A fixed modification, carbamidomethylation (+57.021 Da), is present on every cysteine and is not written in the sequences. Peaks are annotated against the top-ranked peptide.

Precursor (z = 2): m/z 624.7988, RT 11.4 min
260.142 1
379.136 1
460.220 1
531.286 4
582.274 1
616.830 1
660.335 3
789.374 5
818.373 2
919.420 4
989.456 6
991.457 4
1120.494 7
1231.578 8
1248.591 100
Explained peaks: 260.142 b2, 460.220 b4, 531.286 y5, 660.335 y6, 789.374 y7, 989.456 y9, 1120.494 y10, 1248.591 precursor
Assignment: KMAEEEVEAGR - 0.99
PTMs: none
Monoisotopic mass: 1247.5816 Da
Precursor error: +1.2 ppm
Explained intensity: 86%
Bonds covered: 5 of 10
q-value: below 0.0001
Protein: Oxidoreductase, FMN-binding (BruAb2_0331, Q579C2)
Organism: Brucella abortus
Residues the ladder does not order: A3-E4, V7-R11

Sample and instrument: Species sampled: Brucella abortus. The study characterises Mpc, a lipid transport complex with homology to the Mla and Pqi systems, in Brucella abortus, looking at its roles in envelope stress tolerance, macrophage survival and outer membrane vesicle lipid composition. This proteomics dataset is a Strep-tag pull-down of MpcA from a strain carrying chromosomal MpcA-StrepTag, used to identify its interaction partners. The digest was prepared with trypsin. The experiment used timsTOF Pro as its mass spectrometer.